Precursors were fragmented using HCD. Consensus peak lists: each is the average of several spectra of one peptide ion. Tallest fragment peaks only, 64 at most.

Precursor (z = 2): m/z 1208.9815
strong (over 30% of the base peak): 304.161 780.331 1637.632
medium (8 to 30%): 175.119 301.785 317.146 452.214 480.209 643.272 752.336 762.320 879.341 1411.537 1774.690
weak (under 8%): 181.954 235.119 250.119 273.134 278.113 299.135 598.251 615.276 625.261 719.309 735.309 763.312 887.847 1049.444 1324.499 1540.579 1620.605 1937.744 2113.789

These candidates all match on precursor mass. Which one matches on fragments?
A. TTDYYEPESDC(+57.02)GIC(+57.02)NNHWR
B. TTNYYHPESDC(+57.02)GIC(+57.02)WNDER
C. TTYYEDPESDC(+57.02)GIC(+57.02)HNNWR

B = TTNYYHPESDC(+57.02)GIC(+57.02)WNDER. Matched b and y ions per candidate: 1 for A, 17 for B and 1 for C.

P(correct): 99%
Peak assignments: 175.119 y1; 235.119 int. HP; 250.119 int. NY-CO; 278.113 int. NY; 299.135 b3-H2O; 304.161 y2; 317.146 b3; 452.214 a4; 480.209 b4; 615.276 a5; 625.261 b5-H2O; 643.272 b5; 719.309 y5; 752.336 a6; 762.320 b6-H2O; 763.312 b6-H2O iso1; 780.331 b6; 879.341 y6; 887.847 y14(2+); 1049.444 y8; 1324.499 y10; 1411.537 y11; 1540.579 y12; 1620.605 y13-NH3; 1637.632 y13; 1774.690 y14; 1937.744 y15; 2113.789 b17